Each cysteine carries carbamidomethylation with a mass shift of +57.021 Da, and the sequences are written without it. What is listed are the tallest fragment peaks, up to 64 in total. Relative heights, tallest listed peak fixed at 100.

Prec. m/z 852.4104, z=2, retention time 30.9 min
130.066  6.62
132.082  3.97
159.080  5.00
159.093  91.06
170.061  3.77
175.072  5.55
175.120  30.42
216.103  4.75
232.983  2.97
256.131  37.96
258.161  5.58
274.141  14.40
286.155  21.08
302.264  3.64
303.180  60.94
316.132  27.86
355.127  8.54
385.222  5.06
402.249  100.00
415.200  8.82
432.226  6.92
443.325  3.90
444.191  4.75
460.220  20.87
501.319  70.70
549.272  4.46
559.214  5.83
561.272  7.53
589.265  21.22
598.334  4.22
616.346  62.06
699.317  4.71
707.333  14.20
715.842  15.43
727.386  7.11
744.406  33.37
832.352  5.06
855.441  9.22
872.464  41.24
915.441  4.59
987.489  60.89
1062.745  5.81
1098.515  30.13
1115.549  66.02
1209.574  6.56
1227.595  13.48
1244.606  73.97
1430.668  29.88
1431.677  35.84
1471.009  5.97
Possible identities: {"SSVWEQDQQN(deam)VVQR": "98%"}
Modified residues: deamidation on N10
Formula: C71H110N22O27
Monoisotopic mass: 1702.7911 Da
Bond coverage: 12 of 13
Source protein: Perilipin-5 (PLIN5, Q00G26)
Residues: 12-25
Organism: Homo sapiens
Residues the ladder does not order: none
Peak labels:
130.066  6.62 [?]
132.082  3.97 [?]
159.080  5.00 [?]
159.093  91.06 [immonium W]
170.061  3.77 [?]
175.072  5.55 [b2]
175.120  30.42 [y1]
216.103  4.75 [?]
232.983  2.97 [?]
256.131  37.96 [b3-H2O]
258.161  5.58 [?]
274.141  14.40 [b3]
286.155  21.08 [y2-NH3]
302.264  3.64 [?]
303.180  60.94 [y2]
316.132  27.86 [int WE]
355.127  8.54 [?]
385.222  5.06 [y3-NH3]
402.249  100.00 [y3]
415.200  8.82 [int VWE]
432.226  6.92 [a4]
443.325  3.90 [?]
444.191  4.75 [int WEQ]
460.220  20.87 [b4]
501.319  70.70 [y4]
549.272  4.46 [y9-H2O^2]
559.214  5.83 [int WEQD]
561.272  7.53 [a5]
589.265  21.22 [b5]
598.334  4.22 [?]
616.346  62.06 [y5]
699.317  4.71 [b6-H2O]
707.333  14.20 [y11-NH3^2]
715.842  15.43 [y11^2]
727.386  7.11 [?]
744.406  33.37 [y6]
832.352  5.06 [b7]
855.441  9.22 [y7-NH3]
872.464  41.24 [y7]
915.441  4.59 [?]
987.489  60.89 [y8]
1062.745  5.81 [?]
1098.515  30.13 [y9-NH3]
1115.549  66.02 [y9]
1209.574  6.56 [?]
1227.595  13.48 [?]
1244.606  73.97 [y10]
1430.668  29.88 [y11]
1431.677  35.84 [y11 M+1]
1471.009  5.97 [?]

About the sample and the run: organism=Homo sapiens. Peptides were generated by digestion with trypsin. Peptide fragmentation: HCD.